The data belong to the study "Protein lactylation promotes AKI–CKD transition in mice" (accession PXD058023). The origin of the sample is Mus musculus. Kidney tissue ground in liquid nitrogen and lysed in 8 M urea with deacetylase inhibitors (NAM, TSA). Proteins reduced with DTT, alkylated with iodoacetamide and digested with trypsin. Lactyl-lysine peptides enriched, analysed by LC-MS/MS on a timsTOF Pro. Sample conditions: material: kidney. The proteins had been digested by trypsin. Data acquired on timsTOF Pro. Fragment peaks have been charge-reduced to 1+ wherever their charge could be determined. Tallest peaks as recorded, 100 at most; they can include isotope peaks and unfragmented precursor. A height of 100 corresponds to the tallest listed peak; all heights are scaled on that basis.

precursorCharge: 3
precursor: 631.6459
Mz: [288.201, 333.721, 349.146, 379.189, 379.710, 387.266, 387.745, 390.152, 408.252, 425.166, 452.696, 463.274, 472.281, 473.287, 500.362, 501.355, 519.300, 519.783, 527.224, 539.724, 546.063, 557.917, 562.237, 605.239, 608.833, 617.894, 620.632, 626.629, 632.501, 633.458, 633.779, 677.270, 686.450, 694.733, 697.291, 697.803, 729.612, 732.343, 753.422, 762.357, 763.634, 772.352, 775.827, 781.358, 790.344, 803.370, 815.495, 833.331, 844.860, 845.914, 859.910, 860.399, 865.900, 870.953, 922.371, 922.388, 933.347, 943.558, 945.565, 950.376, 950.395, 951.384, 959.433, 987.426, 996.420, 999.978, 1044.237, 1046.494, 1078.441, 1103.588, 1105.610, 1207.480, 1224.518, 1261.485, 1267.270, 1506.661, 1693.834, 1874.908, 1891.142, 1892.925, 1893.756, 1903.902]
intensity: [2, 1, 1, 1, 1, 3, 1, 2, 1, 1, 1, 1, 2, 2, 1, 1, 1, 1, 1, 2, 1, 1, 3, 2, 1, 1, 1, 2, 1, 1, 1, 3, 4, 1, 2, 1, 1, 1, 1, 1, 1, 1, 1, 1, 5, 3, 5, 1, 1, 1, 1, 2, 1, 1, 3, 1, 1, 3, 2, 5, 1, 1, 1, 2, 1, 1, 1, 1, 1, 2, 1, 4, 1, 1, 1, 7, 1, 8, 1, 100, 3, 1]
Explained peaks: 288.201 y2 +LR, 387.266 y3 +V, 500.362 y4 +L, 686.450 y5 +K(cm), 815.495 y6 +E, 408.252 y6^2, 943.558 y7 +Q, 472.281 y7^2, 1103.588 y8 +C(cam), 608.833 y9^2 +L, 390.152 b3 +DHH, 562.237 b5 +TA, 677.270 b6 +D, 790.344 b7 +L, 950.376 b8 +C(cam), 1078.441 b9 +Q, 539.724 b9^2, 1207.480 b10 +E, 697.291 b11^2 +K(cm), 1506.661 b12 +L, 803.370 b13^2 +V, 859.910 b14^2 +L, 463.274 y7-H2O^2, 762.357 a7, 1892.925 parent, 951.384 b8 M+1
Top candidate: DHHTADLC(cam)QEK(cm)LVLR
Probability: 75%
Other contenders: another sequence or form (25%)
Observed mass: 1891.916 Da